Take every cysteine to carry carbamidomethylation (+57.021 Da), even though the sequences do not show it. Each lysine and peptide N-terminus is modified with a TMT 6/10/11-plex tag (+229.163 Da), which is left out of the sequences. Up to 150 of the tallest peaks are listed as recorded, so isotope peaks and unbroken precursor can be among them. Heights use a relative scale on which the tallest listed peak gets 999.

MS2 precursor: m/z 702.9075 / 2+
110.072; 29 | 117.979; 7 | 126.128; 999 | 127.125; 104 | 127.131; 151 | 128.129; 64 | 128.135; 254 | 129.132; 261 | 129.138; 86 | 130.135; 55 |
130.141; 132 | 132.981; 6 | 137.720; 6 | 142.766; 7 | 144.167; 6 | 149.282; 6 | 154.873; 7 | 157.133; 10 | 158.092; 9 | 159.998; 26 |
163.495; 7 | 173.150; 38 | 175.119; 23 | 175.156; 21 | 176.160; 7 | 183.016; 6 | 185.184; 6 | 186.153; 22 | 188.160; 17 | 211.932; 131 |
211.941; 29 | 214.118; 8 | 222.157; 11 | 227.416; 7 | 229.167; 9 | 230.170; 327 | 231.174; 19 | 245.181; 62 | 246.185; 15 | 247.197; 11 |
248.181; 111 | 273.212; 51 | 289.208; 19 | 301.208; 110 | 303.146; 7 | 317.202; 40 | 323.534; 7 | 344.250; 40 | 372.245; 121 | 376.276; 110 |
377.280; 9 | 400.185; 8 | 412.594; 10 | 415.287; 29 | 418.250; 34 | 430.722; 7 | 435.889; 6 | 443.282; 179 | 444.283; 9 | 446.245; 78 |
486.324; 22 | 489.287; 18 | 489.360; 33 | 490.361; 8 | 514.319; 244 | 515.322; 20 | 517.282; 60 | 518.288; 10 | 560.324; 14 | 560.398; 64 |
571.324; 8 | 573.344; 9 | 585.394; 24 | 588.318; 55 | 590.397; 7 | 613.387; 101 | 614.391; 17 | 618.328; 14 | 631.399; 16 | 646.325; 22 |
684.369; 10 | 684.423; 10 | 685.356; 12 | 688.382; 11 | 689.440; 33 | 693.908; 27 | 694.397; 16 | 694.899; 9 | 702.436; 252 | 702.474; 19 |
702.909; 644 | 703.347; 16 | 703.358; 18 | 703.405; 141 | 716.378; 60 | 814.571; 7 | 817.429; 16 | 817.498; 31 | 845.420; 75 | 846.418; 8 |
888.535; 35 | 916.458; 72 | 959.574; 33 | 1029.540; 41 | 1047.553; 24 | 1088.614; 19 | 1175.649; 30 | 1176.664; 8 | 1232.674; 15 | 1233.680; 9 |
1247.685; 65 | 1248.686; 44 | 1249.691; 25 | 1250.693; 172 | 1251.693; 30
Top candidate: SEAAQEALK, 99%
Molecular formula: C55[13C]8H107N13[15N]2O20
Theoretical neutral mass: 1403.8026 Da
Precursor error: -1.5 ppm
Share of listed intensity explained: 63%
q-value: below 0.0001
Observed mass: 1403.800 Da
Ion assignments:
ion	m/z
tag reporter	126.128
tag reporter	127.125
tag reporter	127.131
tag reporter	128.129
tag reporter	128.135
tag reporter	129.132
tag reporter	129.138
tag reporter	130.135
tag reporter	130.141
cleaved tag	230.170
cleaved tag isotope	231.174
a1	289.208
b1	317.202
y1	376.276
y1 isotope	377.280
int(EAAQ)	400.185
a2	418.250
b2	446.245
a3	489.287
y2	489.360
y2 isotope	490.361
b3	517.282
b3 isotope	518.288
a4	560.324
y3	560.398
b4	588.318
a5	688.382
y4	689.440
parent-H2O²⁺	693.908
parent-NH3²⁺	694.397
parent-NH3²⁺ isotope	694.899
parent²⁺	702.909
parent²⁺ isotope	703.405
b5	716.378
a6	817.429
y5	817.498
b6	845.420
b6 isotope	846.418
y6	888.535
b7	916.458
y7	959.574
b8	1029.540
y8	1088.614

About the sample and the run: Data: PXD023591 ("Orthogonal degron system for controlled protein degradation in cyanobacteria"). Sample source (organism): Synechococcus elongatus PCC 7942 = FACHB-805. Sample conditions: strain: PCC 7942; method: TMT labelling, nanoLC-MS/MS Q Exactive HF-X, HCD DDA; mixed conditions: uninduced, 2 h induced, 4 h induced degron system (3 replicates each). Peptides were produced with trypsin as the protease.